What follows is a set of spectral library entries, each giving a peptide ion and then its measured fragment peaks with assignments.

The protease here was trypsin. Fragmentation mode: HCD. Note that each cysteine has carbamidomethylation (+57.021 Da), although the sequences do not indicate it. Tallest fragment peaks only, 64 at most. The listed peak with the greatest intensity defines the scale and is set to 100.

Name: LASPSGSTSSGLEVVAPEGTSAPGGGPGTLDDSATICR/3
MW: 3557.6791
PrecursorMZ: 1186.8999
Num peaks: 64
155.081 4 int(PG)
163.060 5
168.065 52
175.118 8 y1
186.076 28
199.107 5 int(PE-CO)
204.086 100
212.103 4 int(PGG)
227.102 9 int(PE)
269.124 5 int(PGGG)
274.091 8
284.124 9 int(PEG)
335.149 16 y2
366.139 74
367.162 5
385.170 7 int(PEGT)
448.233 6 y3
454.194 4
507.218 4
512.196 11
525.229 11
543.241 4 int(PEGTSA)
549.280 8 y4
596.266 5 y11-NH3++
620.317 4 y5
653.308 6 y12++
707.349 18 y6
778.360 4 y16-H2O++
787.366 56 y16++
822.375 13 y7
867.392 4
903.404 4
937.402 10 y8
972.448 4
984.476 5
1045.517 4 b12
1049.475 4 y22-H2O++
1050.486 12 y9
1051.476 4
1058.482 43 y22++
1094.000 28 y23++
1143.537 5 y24++
1174.557 10 b13
1181.228 10 p-NH3+++
1193.569 4
1273.626 11 b14
1275.614 20
1305.607 12 y12
1354.680 4 b15-H2O
1362.626 6 y13
1372.693 28 b15
1419.651 4 y14
1425.714 6 b16-H2O
1443.729 31 b16
1458.175 3
1476.673 6 y15
1539.199 4
1555.716 4 y16-H2O
1556.719 4 y16-H2O iso1
1573.725 63 y16
1644.762 6 y17
1862.361 4
1935.406 4
1985.961 11 b22
Confidence: near certain